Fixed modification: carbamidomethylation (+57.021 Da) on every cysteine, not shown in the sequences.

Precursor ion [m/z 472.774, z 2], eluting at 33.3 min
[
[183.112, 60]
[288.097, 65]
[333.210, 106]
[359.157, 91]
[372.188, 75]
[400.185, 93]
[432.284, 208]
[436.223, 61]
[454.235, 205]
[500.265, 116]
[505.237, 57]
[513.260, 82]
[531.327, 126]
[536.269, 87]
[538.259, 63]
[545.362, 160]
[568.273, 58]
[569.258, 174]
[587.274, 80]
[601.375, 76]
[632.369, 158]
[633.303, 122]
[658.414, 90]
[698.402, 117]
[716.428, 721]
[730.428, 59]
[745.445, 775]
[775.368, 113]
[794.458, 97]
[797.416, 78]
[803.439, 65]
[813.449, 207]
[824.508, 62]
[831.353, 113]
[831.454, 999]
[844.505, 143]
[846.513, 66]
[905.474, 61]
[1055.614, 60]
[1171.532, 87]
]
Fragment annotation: 333.210 -> y3; 432.284 -> y4; 545.362 -> y5; 716.428 -> y7; 831.454 -> y8; 400.185 -> b4; 513.260 -> b5; 813.449 -> y8-H2O; 372.188 -> a4
Peptide: LDGNLVSVK
How sure: confident
Modified residues: none
Matched intensity: 43%

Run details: Proteins were cut into peptides with trypsin. Spectra were acquired on timsTOF Pro.